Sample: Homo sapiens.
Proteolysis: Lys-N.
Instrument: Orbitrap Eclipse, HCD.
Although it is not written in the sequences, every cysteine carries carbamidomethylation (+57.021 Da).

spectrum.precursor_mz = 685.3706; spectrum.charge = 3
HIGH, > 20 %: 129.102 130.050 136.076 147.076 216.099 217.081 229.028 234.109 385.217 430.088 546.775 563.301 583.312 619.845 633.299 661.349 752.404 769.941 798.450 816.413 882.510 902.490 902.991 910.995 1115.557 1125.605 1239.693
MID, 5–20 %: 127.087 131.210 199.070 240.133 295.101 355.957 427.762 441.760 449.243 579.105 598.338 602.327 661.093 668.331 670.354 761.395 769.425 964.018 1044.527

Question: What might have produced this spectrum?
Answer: KIREQNLQDIKTAGPQSQ, near certain

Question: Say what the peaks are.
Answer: 130.050 -> y1-NH3 | 147.076 -> y1 | 216.099 -> y2-H2O | 217.081 -> y2-NH3 | 234.109 -> y2 | 385.217 -> b6 2+ | 441.760 -> b7 2+ | 563.301 -> b9 2+ | 619.845 -> b10 2+ | 752.404 -> b6-NH3 | 769.425 -> b6 | 769.941 -> b13 2+ | 798.450 -> b14 2+ | 816.413 -> y8 | 882.510 -> b7 | 902.490 -> b16-NH3 2+ | 902.991 -> b16-NH3 2+ isotope | 910.995 -> b16 2+ | 1044.527 -> y10 | 1125.605 -> b9

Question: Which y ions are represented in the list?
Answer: y1, y2, y8 and y10.